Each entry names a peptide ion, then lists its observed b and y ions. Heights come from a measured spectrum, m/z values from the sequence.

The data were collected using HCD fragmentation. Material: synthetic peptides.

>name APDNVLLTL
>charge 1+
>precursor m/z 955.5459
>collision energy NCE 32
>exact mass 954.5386
| MZ | Abund | assignment |
| :-: | :-: | :-: |
| 169.097 | 48 | b2 |
| 233.150 | 66 | y2 |
| 284.124 | 88 | b3 |
| 398.167 | 366 | b4 |
| 497.235 | 1000 | b5 |
| 610.320 | 551 | b6 |
| 723.404 | 201 | b7 |
| 824.451 | 73 | b8 |
$$$$

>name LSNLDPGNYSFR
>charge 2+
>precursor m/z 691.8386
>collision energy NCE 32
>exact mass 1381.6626
| MZ | Abund | assignment |
| :-: | :-: | :-: |
| 175.119 | 44 | y1 |
| 201.123 | 44 | b2 |
| 315.166 | 103 | b3 |
| 322.187 | 8 | y2 |
| 409.219 | 21 | y3 |
| 420.704 | 51 | y7++ |
| 428.250 | 18 | b4 |
| 543.277 | 35 | b5 |
| 572.283 | 20 | y4 |
| 686.326 | 9 | y5 |
| 743.347 | 38 | y6 |
| 840.400 | 1000 | y7 |
| 955.427 | 163 | y8 |
| 1068.511 | 38 | y9 |
| 1182.554 | 21 | y10 |
| 1269.586 | 16 | y11 |
$$$$

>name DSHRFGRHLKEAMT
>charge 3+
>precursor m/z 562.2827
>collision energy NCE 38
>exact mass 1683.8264
| MZ | Abund | assignment |
| :-: | :-: | :-: |
| 120.066 | 831 | y1 |
| 203.066 | 51 | b2 |
| 251.106 | 222 | y2 |
| 428.712 | 224 | b7++ |
| 496.226 | 43 | b4 |
| 553.784 | 279 | b9++ |
| 617.831 | 602 | b10++ |
| 673.362 | 284 | y11++ |
| 682.353 | 1000 | b11++ |
| 717.871 | 599 | b12++ |
| 783.391 | 223 | b13++ |
| 856.417 | 65 | b7 |
$$$$

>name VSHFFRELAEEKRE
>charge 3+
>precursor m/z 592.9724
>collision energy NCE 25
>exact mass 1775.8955
| MZ | Abund | assignment |
| :-: | :-: | :-: |
| 148.060 | 134 | y1 |
| 187.108 | 152 | b2 |
| 216.632 | 15 | y3++ |
| 281.153 | 30 | y4++ |
| 304.162 | 24 | y2 |
| 324.167 | 261 | b3 |
| 345.674 | 35 | y5++ |
| 381.193 | 40 | y6++ |
| 387.706 | 32 | b6++ |
| 432.257 | 171 | y3 |
| 437.735 | 93 | y7++ |
| 452.227 | 83 | b7++ |
| 471.235 | 75 | b4 |
| 508.769 | 216 | b8++ |
| 544.288 | 333 | b9++ |
| 561.299 | 83 | y4 |
| 580.307 | 82 | y9++ |
| 608.809 | 107 | b10++ |
| 618.303 | 24 | b5 |
| 653.841 | 466 | y10++ |
| 673.330 | 144 | b11++ |
| 690.342 | 115 | y5 |
| 727.375 | 1000 | y11++ |
| 737.378 | 23 | b12++ |
| 761.379 | 149 | y6 |
| 774.405 | 32 | b6 |
| 795.905 | 370 | y12++ |
| 839.421 | 185 | y13++ |
| 1016.531 | 27 | b8 |
$$$$

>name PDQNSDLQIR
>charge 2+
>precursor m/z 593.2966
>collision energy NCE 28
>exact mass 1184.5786
| MZ | Abund | assignment |
| :-: | :-: | :-: |
| 175.119 | 478 | y1 |
| 213.087 | 1000 | b2 |
| 288.203 | 306 | y2 |
| 341.146 | 739 | b3 |
| 416.262 | 416 | y3 |
| 455.188 | 276 | b4 |
| 487.257 | 277 | y8++ |
| 529.346 | 578 | y4 |
| 542.221 | 112 | b5 |
| 544.770 | 121 | y9++ |
| 644.373 | 447 | y5 |
| 657.247 | 234 | b6 |
| 731.405 | 840 | y6 |
| 845.448 | 938 | y7 |
| 973.506 | 688 | y8 |
| 1011.474 | 72 | b9 |
| 1088.533 | 982 | y9 |
$$$$